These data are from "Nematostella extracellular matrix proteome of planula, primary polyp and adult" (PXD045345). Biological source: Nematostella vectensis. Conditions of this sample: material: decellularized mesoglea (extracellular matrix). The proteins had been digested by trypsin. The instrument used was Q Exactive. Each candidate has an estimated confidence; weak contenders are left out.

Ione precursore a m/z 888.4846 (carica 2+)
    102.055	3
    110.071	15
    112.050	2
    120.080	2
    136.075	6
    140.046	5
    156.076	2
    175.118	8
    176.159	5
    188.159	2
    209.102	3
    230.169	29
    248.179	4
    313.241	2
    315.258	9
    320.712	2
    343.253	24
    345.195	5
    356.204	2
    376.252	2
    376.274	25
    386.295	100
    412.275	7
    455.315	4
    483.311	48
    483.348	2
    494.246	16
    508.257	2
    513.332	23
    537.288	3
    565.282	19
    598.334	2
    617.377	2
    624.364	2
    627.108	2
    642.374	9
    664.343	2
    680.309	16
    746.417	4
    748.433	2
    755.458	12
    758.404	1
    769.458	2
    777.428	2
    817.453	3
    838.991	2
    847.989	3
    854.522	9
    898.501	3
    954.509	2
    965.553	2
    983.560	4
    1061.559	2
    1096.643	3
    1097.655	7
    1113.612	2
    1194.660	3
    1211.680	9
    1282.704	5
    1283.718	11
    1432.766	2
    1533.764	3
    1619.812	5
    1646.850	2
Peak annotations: 376.274 y1+ +K[TMT6plex]; 513.332 y2+ +H; 642.374 y3+ +E; 755.458 y4+ +L; 854.522 y5+ +V; 983.560 y6+ +E; 1096.643 y7+ +L; 1211.680 y8+ +D; 1282.704 y9+ +A; 343.253 b1+ +[TMT6plex]-I; 494.246 b2+ +C[Trioxidation]; 565.282 b3+ +A; 680.309 b4+ +D; 624.364 y3-H2O+; 965.553 y6-H2O+; 1194.660 y8-NH3+; 315.258 a1+; 537.288 a3+; 102.055 immonium E; 110.071 immonium H; 230.169 tag ion
Peptide call: [TMT6plex]-IC[Trioxidation]ADLEVLEHK[TMT6plex] [highly likely]
Modified residues: a TMT 6/10/11-plex tag on the N-terminus, trioxidation on C2 and a TMT 6/10/11-plex tag on K11; Elemental formula: C71[13C]8H132N16[15N]2O25S; Precursor mass error: +0.3 ppm; Intensity explained: 46%; Bond coverage: 10 of 10; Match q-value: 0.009; Source protein: Propionyl-CoA carboxylase beta chain, mitochondrial (NEMVEDRAFT_v1g188859, A7SED5); Protein positions: 523-533; Organism: Nematostella vectensis; Measured neutral mass: 1774.955 Da